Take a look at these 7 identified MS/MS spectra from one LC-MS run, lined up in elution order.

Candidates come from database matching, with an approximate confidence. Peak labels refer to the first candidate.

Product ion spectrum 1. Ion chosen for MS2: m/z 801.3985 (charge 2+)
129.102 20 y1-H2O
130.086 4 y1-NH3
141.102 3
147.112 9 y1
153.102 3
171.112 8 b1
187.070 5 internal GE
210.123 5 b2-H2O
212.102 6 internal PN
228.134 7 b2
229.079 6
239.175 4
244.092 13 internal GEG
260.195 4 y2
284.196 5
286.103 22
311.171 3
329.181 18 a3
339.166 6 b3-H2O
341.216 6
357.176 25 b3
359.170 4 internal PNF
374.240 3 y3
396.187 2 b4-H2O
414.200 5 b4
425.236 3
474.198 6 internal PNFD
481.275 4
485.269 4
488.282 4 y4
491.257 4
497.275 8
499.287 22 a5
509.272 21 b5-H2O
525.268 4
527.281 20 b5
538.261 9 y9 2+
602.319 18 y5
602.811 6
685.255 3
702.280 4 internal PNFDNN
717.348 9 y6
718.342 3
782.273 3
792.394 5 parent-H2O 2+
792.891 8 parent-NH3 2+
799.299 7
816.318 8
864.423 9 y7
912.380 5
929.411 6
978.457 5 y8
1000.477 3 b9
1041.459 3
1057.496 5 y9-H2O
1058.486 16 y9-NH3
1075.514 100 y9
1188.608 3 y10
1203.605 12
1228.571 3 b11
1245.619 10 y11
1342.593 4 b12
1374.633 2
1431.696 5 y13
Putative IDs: {"(+42.01)-KGEGLPNFDNNNIK": "99%"}
Modified residues: acetylation on the N-terminus
Theoretical neutral mass: 1600.7845 Da
Protein match: DnaJ homolog subfamily B member 11 (DNAJB11, Q9UBS4)
Protein's organism: Homo sapiens

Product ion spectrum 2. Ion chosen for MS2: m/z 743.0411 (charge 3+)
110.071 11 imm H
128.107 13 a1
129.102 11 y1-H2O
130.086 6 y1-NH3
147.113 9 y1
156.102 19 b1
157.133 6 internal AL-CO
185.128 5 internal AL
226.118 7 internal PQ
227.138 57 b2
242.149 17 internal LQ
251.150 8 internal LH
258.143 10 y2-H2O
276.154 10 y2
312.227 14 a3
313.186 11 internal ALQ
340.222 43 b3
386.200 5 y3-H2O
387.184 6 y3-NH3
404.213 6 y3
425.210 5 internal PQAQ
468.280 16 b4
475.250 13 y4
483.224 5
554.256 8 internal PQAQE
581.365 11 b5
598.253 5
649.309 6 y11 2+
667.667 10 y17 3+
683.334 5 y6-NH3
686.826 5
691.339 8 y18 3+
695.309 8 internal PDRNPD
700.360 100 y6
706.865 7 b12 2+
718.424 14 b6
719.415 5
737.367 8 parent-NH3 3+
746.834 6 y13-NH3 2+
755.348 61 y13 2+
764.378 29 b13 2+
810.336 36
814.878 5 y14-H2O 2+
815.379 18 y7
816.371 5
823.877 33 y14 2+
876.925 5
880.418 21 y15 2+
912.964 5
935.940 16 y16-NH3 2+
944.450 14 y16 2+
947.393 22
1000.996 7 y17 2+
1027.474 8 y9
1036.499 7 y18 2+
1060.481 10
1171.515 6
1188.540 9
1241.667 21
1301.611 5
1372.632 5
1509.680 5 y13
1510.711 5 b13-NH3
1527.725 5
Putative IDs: {"(+42.01)-LALQLHPDRNPDDPQAQEK": "99%"}
Modified residues: acetylation on the N-terminus
Theoretical neutral mass: 2226.1029 Da
Protein match: DnaJ homolog subfamily B member 11 (DNAJB11, Q9UBS4)
Protein's organism: Homo sapiens

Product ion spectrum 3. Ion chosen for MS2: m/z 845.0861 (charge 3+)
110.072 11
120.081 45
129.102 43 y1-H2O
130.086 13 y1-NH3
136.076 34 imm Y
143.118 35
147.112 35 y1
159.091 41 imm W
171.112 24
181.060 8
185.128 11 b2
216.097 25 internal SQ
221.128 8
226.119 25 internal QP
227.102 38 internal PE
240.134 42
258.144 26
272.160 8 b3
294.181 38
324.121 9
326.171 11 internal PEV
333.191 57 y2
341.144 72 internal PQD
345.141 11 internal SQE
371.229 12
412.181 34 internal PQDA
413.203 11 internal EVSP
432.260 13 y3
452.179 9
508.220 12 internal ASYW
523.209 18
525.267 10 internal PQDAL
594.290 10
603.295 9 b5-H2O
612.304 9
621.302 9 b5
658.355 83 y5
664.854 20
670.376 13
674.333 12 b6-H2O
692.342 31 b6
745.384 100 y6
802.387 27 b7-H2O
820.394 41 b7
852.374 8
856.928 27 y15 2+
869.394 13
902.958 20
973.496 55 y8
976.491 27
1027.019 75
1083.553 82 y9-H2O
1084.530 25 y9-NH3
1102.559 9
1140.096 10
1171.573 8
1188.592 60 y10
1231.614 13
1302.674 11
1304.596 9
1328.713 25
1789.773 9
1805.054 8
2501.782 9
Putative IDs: {"LASYWAQPQDALSQEVSPEVWK at M+1": "90%"}
Modified residues: none
Theoretical neutral mass: 2531.2333 Da
Protein match: Acylglycerol kinase, mitochondrial (AGK, Q53H12)
Protein's organism: Homo sapiens

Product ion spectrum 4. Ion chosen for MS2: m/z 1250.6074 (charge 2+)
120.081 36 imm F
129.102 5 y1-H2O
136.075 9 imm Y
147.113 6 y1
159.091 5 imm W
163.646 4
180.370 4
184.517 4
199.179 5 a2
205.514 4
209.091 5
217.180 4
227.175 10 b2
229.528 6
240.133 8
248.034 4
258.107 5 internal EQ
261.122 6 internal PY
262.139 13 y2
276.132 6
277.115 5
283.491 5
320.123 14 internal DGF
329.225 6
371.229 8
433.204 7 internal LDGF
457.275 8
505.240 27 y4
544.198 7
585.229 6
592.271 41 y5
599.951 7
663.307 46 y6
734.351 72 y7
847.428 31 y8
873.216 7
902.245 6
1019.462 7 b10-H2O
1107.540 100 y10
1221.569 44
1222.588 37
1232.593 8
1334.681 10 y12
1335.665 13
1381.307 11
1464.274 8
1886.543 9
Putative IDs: {"LLDGFSSSTEQLNPYLAASGWDK at M+1": "90%"}
Modified residues: none
Theoretical neutral mass: 2498.1965 Da
Protein match: Protein PRR14L (PRR14L, Q5THK1)
Protein's organism: Homo sapiens

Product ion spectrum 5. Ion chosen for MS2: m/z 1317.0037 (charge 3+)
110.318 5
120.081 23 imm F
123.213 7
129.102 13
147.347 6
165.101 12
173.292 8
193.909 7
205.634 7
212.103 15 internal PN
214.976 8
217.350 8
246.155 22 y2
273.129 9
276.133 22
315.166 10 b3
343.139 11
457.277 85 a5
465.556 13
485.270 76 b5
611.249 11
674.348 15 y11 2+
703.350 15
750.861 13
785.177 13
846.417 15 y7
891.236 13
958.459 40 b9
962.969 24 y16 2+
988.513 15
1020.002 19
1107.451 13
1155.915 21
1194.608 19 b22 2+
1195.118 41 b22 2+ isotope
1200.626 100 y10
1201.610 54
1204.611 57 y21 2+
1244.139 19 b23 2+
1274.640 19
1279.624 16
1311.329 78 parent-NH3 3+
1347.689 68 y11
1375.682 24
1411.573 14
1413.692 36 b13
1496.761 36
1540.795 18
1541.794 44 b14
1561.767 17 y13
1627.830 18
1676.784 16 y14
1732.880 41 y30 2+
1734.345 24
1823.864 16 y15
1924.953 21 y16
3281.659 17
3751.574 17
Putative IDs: {"KGEGLPNFDNNNIKGSLIITFDVDFPKEQLTEEAR": "90%"}
Modified residues: none
Theoretical neutral mass: 3947.9905 Da
Protein match: DnaJ homolog subfamily B member 11 (DNAJB11, Q9UBS4)
Protein's organism: Homo sapiens

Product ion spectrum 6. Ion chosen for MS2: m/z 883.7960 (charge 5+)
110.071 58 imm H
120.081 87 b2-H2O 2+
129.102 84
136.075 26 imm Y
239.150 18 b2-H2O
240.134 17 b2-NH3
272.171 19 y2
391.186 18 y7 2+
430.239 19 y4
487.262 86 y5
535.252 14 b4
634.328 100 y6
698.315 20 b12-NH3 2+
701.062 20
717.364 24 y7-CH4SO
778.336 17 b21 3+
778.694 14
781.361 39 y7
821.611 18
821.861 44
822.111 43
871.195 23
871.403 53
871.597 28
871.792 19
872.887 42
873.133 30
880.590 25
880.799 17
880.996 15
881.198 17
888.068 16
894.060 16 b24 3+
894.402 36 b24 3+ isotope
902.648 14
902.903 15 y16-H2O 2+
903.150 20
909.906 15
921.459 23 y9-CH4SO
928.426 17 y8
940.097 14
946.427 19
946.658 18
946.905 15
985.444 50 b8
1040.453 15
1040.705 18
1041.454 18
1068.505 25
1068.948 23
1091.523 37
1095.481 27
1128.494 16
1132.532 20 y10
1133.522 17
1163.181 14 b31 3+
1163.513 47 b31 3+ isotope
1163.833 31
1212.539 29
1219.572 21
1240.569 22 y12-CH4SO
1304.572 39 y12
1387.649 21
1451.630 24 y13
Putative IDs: {"KQYDTYGEEGLKDGHQSSHGDIFSHFFGDFGFM(+15.99)FGGTPR": "90%"}
Modified residues: oxidation on M33
Theoretical neutral mass: 4413.9450 Da
Protein match: DnaJ homolog subfamily B member 11 (DNAJB11, Q9UBS4)
Protein's organism: Homo sapiens

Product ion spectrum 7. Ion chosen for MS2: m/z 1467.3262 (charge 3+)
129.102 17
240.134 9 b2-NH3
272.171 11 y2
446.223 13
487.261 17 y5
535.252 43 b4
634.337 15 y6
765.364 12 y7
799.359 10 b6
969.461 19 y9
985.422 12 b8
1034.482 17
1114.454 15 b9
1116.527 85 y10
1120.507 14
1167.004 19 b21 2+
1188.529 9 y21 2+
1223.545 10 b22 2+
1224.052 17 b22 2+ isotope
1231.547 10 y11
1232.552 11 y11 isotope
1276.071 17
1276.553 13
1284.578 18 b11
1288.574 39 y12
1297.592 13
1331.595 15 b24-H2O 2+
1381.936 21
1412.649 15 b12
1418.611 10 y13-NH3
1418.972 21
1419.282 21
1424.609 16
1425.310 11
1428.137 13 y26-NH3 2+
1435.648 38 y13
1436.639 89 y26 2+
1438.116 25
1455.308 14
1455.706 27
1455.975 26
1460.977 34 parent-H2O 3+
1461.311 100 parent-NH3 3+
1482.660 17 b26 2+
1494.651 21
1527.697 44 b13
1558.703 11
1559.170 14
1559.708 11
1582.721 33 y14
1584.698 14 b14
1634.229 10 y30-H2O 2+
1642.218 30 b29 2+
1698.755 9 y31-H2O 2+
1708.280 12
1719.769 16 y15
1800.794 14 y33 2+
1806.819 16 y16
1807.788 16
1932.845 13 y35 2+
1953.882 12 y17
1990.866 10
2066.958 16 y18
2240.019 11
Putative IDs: {"KQYDTYGEEGLKDGHQSSHGDIFSHFFGDFGFMFGGTPR at M+1": "90%"}
Modified residues: none
Theoretical neutral mass: 4397.9501 Da
Protein match: DnaJ homolog subfamily B member 11 (DNAJB11, Q9UBS4)
Protein's organism: Homo sapiens

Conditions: The analysed material came from Homo sapiens. The sample was digested using trypsin. Fragmentation was done with HCD.